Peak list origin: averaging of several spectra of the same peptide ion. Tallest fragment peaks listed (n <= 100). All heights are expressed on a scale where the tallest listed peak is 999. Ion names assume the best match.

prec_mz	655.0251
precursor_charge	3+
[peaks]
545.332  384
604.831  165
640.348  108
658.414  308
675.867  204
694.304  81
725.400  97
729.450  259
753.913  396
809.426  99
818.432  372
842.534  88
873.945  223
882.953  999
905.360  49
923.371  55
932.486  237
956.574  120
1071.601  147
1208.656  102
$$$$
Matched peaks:
* 545.332 = y(5)
* 604.831 = y(11)++
* 640.348 = y(12)++
* 658.414 = y(6)
* 675.867 = y(13)++
* 725.400 = y(14)++
* 729.450 = y(7)
* 753.913 = y(15)++
* 809.426 = y(16)-H2O++
* 818.432 = y(16)++
* 842.534 = y(8)
* 873.945 = y(17)-H2O++
* 882.953 = y(17)++
* 932.486 = y(18)++
* 956.574 = y(9)
* 1071.601 = y(10)
* 1208.656 = y(11)
Matches: {"VVEEGVAAHDNLAIGTVIR": "99%"}
Formula: C85H143N25O28 | Theoretical neutral mass: 1962.0534 Da | Share of listed intensity explained: 96% | Backbone bonds with an ion: 14 of 18 | Residues whose order the peaks leave open: G15-R19

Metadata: The sample was obtained from Zea mays. Fragmentation = CID.